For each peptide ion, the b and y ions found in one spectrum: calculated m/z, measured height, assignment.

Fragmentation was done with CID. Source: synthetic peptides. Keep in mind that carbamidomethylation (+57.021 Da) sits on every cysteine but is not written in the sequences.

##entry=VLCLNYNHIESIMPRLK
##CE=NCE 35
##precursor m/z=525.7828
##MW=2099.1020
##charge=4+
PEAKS
213.160;41 <b2>,
215.469;2 <y5³⁺>,
253.163;1 <y6³⁺>,
257.179;3 <y4²⁺>,
260.197;1 <y2>,
282.174;2 <y7³⁺>,
322.699;2 <y5²⁺>,
325.188;2 <y8³⁺>,
373.190;25 <b3>,
379.241;3 <y6²⁺>,
408.569;2 <y10³⁺>,
416.298;4 <y3>,
422.757;6 <y7²⁺>,
486.274;5 <b4>,
487.279;10 <y8²⁺>,
500.938;35 <y12³⁺>,
513.351;41 <y4>,
538.952;22 <y13³⁺>,
543.821;8 <y9²⁺>,
564.287;2 <b9²⁺>,
576.647;100 <y14³⁺>,
600.317;13 <b5>,
612.350;6 <y10²⁺>,
614.311;5 <b15³⁺>,
628.808;5 <b10²⁺>,
629.990;4 <y15³⁺>,
644.391;9 <y5>,
652.006;5 <b16³⁺>,
667.685;87 <y16³⁺>,
669.372;13 <y11²⁺>,
672.324;5 <b11²⁺>,
728.866;2 <b12²⁺>,
750.903;19 <y12²⁺>,
757.475;2 <y6>,
763.381;1 <b6>,
794.387;1 <b13²⁺>,
807.925;39 <y13²⁺>,
844.507;5 <y7>,
864.467;11 <y14²⁺>,
877.424;1 <b7>,
920.964;2 <b15²⁺>,
944.482;1 <y15²⁺>,
973.550;2 <y8>,
977.505;1 <b16²⁺>,
1256.609;1 <b10>,
1343.641;1 <b11>

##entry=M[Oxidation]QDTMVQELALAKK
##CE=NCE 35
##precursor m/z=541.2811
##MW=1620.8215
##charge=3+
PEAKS
230.168;1 <y4²⁺>,
275.208;1 <y2>,
276.101;7 <b2>,
322.229;4 <y6²⁺>,
346.245;4 <y3>,
386.750;4 <y7²⁺>,
391.128;4 <b3>,
450.779;11 <y8²⁺>,
459.329;12 <y4>,
492.176;3 <b4>,
500.314;15 <y9²⁺>,
530.366;37 <y5>,
565.834;12 <y10²⁺>,
616.358;51 <y11²⁺>,
623.216;15 <b5>,
643.450;16 <y6>,
673.871;100 <y12²⁺>,
722.285;7 <b6>,
737.900;28 <y13²⁺>,
738.365;19 <b13²⁺>,
772.493;20 <y7>,
850.343;7 <b7>,
900.551;7 <y8>,
979.386;7 <b8>,
999.620;1 <y9>,
1092.470;1 <b9>,
1130.660;1 <y10>,
1163.507;1 <b10>,
1231.708;1 <y11>,
1276.591;1 <b11>,
1347.628;1 <b12>

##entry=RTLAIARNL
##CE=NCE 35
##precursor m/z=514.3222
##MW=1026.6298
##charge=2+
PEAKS
237.145;1 <y4²⁺>,
246.145;3 <y2>,
258.156;2 <b2>,
371.240;4 <b3>,
391.753;52 <b7²⁺>,
402.246;1 <y3>,
436.272;7 <y8²⁺>,
442.277;7 <b4>,
448.775;100 <b8²⁺>,
473.283;4 <y4>,
555.361;20 <b5>,
586.367;5 <y5>,
626.398;16 <b6>,
657.404;8 <y6>,
770.488;12 <y7>,
782.500;1 <b7>,
871.536;25 <y8>,
896.542;1 <b8>

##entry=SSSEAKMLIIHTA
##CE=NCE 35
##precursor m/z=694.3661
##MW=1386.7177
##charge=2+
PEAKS
262.103;1 <b3>,
295.643;1 <b6²⁺>,
328.162;13 <y3>,
334.211;1 <y6²⁺>,
361.163;1 <b7²⁺>,
391.146;3 <b4>,
441.246;10 <y4>,
462.183;4 <b5>,
474.247;2 <b9²⁺>,
499.297;2 <y9²⁺>,
554.330;14 <y5>,
563.818;4 <y10²⁺>,
590.278;9 <b6>,
599.318;74 <b11²⁺>,
607.334;12 <y11²⁺>,
649.842;100 <b12²⁺>,
721.319;8 <b7>,
798.454;11 <y7>,
834.403;18 <b8>,
926.549;8 <y8>,
947.487;31 <b9>,
997.586;7 <y9>,
1060.571;55 <b10>,
1126.629;1 <y10>,
1197.630;4 <b11>,
1213.661;1 <y11>,
1300.693;1 <y12>

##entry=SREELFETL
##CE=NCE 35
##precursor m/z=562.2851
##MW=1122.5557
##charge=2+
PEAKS
233.150;27 <y2>,
244.140;1 <b2>,
251.616;1 <b4²⁺>,
308.158;1 <b5²⁺>,
362.192;15 <y3>,
373.183;2 <b3>,
446.214;4 <b7²⁺>,
496.738;100 <b8²⁺>,
502.226;3 <b4>,
509.261;15 <y4>,
615.310;24 <b5>,
622.345;3 <y5>,
751.387;1 <y6>,
762.378;38 <b6>,
880.430;3 <y7>,
891.421;54 <b7>,
992.468;17 <b8>

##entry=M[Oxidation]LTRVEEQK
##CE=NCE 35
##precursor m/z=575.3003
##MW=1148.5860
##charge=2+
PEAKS
259.641;1 <b4²⁺>,
261.127;4 <b2>,
267.132;1 <y4²⁺>,
275.171;25 <y2>,
309.176;1 <b5²⁺>,
362.174;1 <b3>,
373.697;2 <b6²⁺>,
394.717;1 <y6²⁺>,
404.214;11 <y3>,
438.218;6 <b7²⁺>,
445.241;4 <y7²⁺>,
501.783;6 <y8²⁺>,
502.247;6 <b8²⁺>,
518.276;8 <b4>,
533.257;6 <y4>,
617.344;8 <b5>,
632.325;6 <y5>,
746.387;46 <b6>,
788.426;3 <y6>,
875.429;100 <b7>,
889.474;8 <y7>,
1002.558;1 <y8>,
1003.488;47 <b8>

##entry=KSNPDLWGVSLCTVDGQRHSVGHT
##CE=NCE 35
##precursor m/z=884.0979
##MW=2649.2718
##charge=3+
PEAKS
257.124;1 <y2>,
314.146;8 <y3>,
328.174;2 <b6²⁺>,
330.177;6 <b3>,
397.207;1 <y7²⁺>,
413.214;5 <y4>,
421.214;1 <b7²⁺>,
427.230;1 <b4>,
449.725;3 <b8²⁺>,
461.236;2 <y8²⁺>,
489.747;33 <y9²⁺>,
499.259;2 <b9²⁺>,
500.246;8 <y5>,
542.257;15 <b5>,
547.260;1 <y10²⁺>,
599.317;2 <b11²⁺>,
637.305;19 <y6>,
647.318;6 <y12²⁺>,
655.341;10 <b6>,
679.332;2 <b12²⁺>,
727.334;8 <y13²⁺>,
729.856;8 <b13²⁺>,
779.390;8 <b14²⁺>,
793.406;12 <y7>,
827.392;31 <y15²⁺>,
841.420;37 <b7>,
865.414;67 <b16²⁺>,
898.442;6 <b8>,
905.437;32 <y17²⁺>,
921.465;4 <y8>,
929.444;4 <b17²⁺>,
978.486;30 <y9>,
997.510;12 <b9>,
998.476;53 <y18²⁺>,
1007.494;22 <b18²⁺>,
1055.018;25 <y19²⁺>,
1076.024;28 <b19²⁺>,
1084.542;10 <b10>,
1093.513;19 <y10>,
1112.532;18 <y20²⁺>,
1119.540;16 <b20²⁺>,
1161.058;100 <y21²⁺>,
1169.074;52 <b21²⁺>,
1192.582;9 <y11>,
1197.585;42 <b22²⁺>,
1197.626;42 <b11>,
1218.080;31 <y22²⁺>,
1261.596;92 <y23²⁺>,
1266.114;9 <b23²⁺>,
1293.629;6 <y12>,
1357.657;3 <b12>,
1453.660;6 <y13>,
1458.705;2 <b13>,
1557.773;2 <b14>,
1566.744;2 <y14>,
1653.776;2 <y15>,
1672.800;24 <b15>,
1752.845;1 <y16>,
1809.866;1 <y17>

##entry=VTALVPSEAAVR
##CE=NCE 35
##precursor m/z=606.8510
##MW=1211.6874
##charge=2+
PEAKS
175.119;1 <y1>,
201.123;1 <b2>,
272.160;2 <b3>,
274.187;1 <y2>,
316.672;1 <y6²⁺>,
345.224;1 <y3>,
365.198;1 <y7²⁺>,
385.245;21 <b4>,
414.732;1 <y8²⁺>,
416.262;1 <y4>,
471.274;1 <y9²⁺>,
484.313;55 <b5>,
506.793;4 <y10²⁺>,
545.304;1 <y5>,
557.317;1 <y11²⁺>,
581.366;1 <b6>,
632.336;1 <y6>,
668.398;1 <b7>,
729.389;100 <y7>,
797.440;1 <b8>,
828.457;22 <y8>,
868.477;1 <b9>,
939.515;1 <b10>,
941.541;4 <y9>,
1012.579;5 <y10>,
1038.583;1 <b11>,
1113.626;1 <y11>

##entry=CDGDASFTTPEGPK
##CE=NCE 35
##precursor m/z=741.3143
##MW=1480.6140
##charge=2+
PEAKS
244.166;5 <y2>,
276.065;15 <b2>,
301.187;12 <y3>,
333.086;10 <b3>,
430.230;8 <y4>,
448.113;29 <b4>,
482.243;4 <y9²⁺>,
519.150;31 <b5>,
527.282;93 <y5>,
575.275;6 <y11²⁺>,
603.786;7 <y12²⁺>,
606.182;16 <b6>,
628.330;62 <y6>,
661.299;4 <y13²⁺>,
729.378;70 <y7>,
753.251;10 <b7>,
854.299;16 <b8>,
876.446;77 <y8>,
955.346;23 <b9>,
963.478;100 <y9>,
1034.515;50 <y10>,
1052.399;2 <b10>,
1149.542;12 <y11>,
1181.442;9 <b11>,
1206.564;21 <y12>,
1238.463;14 <b12>,
1335.516;5 <b13>

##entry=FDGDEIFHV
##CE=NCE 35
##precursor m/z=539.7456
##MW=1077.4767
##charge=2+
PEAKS
255.145;10 <y2>,
258.152;1 <y4²⁺>,
263.103;38 <b2>,
320.124;5 <b3>,
380.187;1 <y6²⁺>,
402.214;31 <y3>,
435.151;15 <b4>,
466.211;3 <y8²⁺>,
481.206;25 <b8²⁺>,
515.298;27 <y4>,
564.194;6 <b5>,
644.340;27 <y5>,
677.278;8 <b6>,
759.367;8 <y6>,
816.389;100 <y7>,
824.346;3 <b7>,
931.416;16 <y8>,
961.405;3 <b8>

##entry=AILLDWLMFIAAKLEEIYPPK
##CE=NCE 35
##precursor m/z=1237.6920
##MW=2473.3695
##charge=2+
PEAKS
341.218;1 <y3>,
411.297;10 <b4>,
504.282;15 <y4>,
526.324;5 <b5>,
594.337;2 <y10²⁺>,
617.366;7 <y5>,
686.398;9 <y12²⁺>,
712.403;19 <b6>,
746.408;19 <y6>,
759.932;6 <y13²⁺>,
800.470;5 <b14²⁺>,
825.452;16 <y14²⁺>,
825.487;16 <b7>,
875.451;100 <y7>,
929.513;9 <b16²⁺>,
956.527;24 <b8>,
986.055;3 <b17²⁺>,
988.535;31 <y8>,
1032.547;15 <y17²⁺>,
1067.587;3 <b18²⁺>,
1089.089;14 <y18²⁺>,
1103.596;70 <b9>,
1116.630;35 <y9>,
1145.631;19 <y19²⁺>,
1164.639;21 <b20²⁺>,
1187.667;74 <y10>,
1216.680;41 <b10>,
1258.704;55 <y11>,
1287.717;13 <b11>,
1358.754;14 <b12>,
1371.788;28 <y12>,
1486.849;8 <b13>,
1518.857;43 <y13>,
1599.933;8 <b14>,
1649.897;45 <y14>,
1728.976;4 <b15>,
1762.981;16 <y15>,
1858.018;8 <b16>,
1949.061;4 <y16>,
1971.102;2 <b17>

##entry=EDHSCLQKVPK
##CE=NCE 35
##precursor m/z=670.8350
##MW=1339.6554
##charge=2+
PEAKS
244.166;54 <y2>,
245.077;6 <b2>,
300.197;1 <y5²⁺>,
315.103;1 <b5²⁺>,
343.234;9 <y3>,
371.645;1 <b6²⁺>,
382.136;3 <b3>,
469.168;5 <b4>,
471.329;7 <y4>,
480.271;4 <y8²⁺>,
499.722;1 <b8²⁺>,
548.800;100 <y9²⁺>,
549.256;100 <b9²⁺>,
597.782;16 <b10²⁺>,
599.388;6 <y5>,
606.314;37 <y10²⁺>,
629.198;6 <b5>,
712.472;4 <y6>,
742.282;6 <b6>,
870.341;10 <b7>,
872.502;8 <y7>,
959.534;17 <y8>,
998.436;8 <b8>,
1096.593;2 <y9>,
1097.504;49 <b9>,
1194.557;1 <b10>,
1211.620;1 <y10>